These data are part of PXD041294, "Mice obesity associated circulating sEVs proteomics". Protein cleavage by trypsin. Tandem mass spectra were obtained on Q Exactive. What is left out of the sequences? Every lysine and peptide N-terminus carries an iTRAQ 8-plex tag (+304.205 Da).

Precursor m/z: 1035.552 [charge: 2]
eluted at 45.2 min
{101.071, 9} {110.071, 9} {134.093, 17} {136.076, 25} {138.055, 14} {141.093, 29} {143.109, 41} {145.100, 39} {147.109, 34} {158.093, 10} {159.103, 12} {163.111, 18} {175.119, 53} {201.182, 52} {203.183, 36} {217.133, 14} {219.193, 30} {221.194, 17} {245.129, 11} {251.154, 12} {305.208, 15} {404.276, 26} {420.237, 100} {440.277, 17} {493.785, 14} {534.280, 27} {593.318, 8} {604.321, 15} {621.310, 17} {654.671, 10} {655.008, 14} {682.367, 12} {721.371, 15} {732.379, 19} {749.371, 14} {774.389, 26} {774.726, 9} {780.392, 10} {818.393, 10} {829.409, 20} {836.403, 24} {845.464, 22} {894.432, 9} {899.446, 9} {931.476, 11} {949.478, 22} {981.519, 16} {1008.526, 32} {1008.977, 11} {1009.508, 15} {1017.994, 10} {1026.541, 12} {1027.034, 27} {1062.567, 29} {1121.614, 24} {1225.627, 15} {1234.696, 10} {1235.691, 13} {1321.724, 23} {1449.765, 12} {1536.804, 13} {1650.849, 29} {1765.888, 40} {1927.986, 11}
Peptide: DNSQSILYLQMNALR
Confidence in the match: 99%
Formula: C82[13C]7H148N25[15N]O28S; Theoretical neutral mass: 2069.0882 Da; Explained intensity: 52%; Bond coverage: 11 of 14; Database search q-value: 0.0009; Measured neutral mass: 2069.089 Da
Assigned peaks:
imm(Q): 101.071
imm(Y): 136.076
y1-NH3: 158.093
y1: 175.119
b1: 420.237
b2: 534.280
a3: 593.318
y5: 604.321
b3: 621.310
a4: 721.371
y6: 732.379
b4: 749.371
b5-H2O: 818.393
b5: 836.403
y7: 845.464
b6-H2O: 931.476
b6: 949.478
y8: 1008.526
p-H2O^2: 1026.541
p-NH3^2: 1027.034
b7: 1062.567
y9: 1121.614
b8: 1225.627
y10: 1234.696
y10+i: 1235.691
y11: 1321.724
y12: 1449.765
y13: 1536.804
y14: 1650.849
b13-NH3: 1765.888